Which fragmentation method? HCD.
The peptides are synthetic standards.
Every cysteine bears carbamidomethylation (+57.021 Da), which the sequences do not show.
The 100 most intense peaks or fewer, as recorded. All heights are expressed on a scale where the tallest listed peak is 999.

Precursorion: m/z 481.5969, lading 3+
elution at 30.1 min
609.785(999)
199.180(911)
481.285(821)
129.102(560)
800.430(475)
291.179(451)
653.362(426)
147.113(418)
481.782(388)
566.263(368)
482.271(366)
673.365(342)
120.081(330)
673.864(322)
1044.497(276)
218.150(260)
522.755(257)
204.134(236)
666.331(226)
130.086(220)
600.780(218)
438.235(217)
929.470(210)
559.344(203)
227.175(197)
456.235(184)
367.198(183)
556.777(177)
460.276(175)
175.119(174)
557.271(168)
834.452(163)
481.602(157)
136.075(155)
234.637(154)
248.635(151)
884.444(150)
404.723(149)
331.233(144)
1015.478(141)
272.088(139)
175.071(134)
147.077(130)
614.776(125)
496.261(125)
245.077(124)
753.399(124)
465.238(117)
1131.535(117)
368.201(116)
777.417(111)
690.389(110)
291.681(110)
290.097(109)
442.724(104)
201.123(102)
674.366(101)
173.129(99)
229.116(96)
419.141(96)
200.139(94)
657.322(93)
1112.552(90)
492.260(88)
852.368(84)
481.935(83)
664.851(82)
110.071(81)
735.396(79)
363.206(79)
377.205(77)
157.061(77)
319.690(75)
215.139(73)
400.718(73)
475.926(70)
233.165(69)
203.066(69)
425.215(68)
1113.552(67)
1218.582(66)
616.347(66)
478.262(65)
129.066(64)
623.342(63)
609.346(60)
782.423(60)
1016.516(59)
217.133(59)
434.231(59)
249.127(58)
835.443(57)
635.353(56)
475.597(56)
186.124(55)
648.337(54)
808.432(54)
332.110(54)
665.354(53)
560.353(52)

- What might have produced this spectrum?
  1. PNRQLGSMVEIAK (firm, 99%)

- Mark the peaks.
  129.102 -> y1-H2O, 130.086 -> y1-NH3, 147.113 -> y1, 200.139 -> y2-H2O, 201.123 -> y2-NH3, 218.150 -> y2, 248.635 -> b4^2, 331.233 -> y3, 377.205 -> b7^2, 442.724 -> b8^2, 460.276 -> y4, 475.597 -> precursor-H2O^3, 475.926 -> precursor-NH3^3, 492.260 -> b9^2, 496.261 -> b4, 556.777 -> b10^2, 559.344 -> y5, 609.346 -> b5, 616.347 -> y11^2, 664.851 -> y12-NH3^2, 665.354 -> y12-NH3^2 iso1, 673.365 -> y12^2, 673.864 -> y12^2 iso1, 674.366 -> y12^2 iso2, 690.389 -> y6, 735.396 -> b7-H2O, 753.399 -> b7, 777.417 -> y7, 884.444 -> b8, 1112.552 -> b10, 1113.552 -> b10 iso1
Further peaks fit a co-eluting peptide: LLSSDEFSKAYGK, 3+, precursor 482.25. Ions: 204.134 -> y2, 227.175 -> b2, 367.198 -> y3, 438.235 -> y4, 653.362 -> y6, 800.430 -> y7, 929.470 -> y8, 1044.497 -> y9, 1131.535 -> y10